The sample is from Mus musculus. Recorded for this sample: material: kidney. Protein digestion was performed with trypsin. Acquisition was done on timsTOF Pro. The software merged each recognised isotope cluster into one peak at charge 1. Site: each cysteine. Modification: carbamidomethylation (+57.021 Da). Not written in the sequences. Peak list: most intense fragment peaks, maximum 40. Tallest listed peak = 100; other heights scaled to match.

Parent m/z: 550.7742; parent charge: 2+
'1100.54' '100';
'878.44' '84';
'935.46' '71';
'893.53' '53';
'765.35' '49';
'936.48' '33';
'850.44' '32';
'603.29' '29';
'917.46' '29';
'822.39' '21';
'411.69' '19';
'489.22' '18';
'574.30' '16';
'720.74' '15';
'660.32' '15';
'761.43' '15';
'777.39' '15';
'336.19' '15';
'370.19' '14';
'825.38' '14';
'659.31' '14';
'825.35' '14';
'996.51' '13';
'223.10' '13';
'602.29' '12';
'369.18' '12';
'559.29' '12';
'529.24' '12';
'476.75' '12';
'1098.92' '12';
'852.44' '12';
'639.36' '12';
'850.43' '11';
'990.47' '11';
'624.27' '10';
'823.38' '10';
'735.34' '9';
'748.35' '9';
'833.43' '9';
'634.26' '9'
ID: LYTHSYLGF, 95%
PTMs: none
Error: +0.0 ppm
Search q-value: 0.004
Source protein: Ectonucleoside triphosphate diphosphohydrolase 5 (Entpd5, Q9WUZ9)
Protein positions: 236-244
Species: Mus musculus
Precursor neutral mass: 1099.534 Da
Cleavage: one end was not made by the enzyme
Interpreted peaks:
223.10 → y2
336.19 → y3
574.30 → a5
602.29 → b5
765.35 → b6
850.44 → a7
878.44 → b7
917.46 → b8-H2O
935.46 → b8
1100.54 → precursor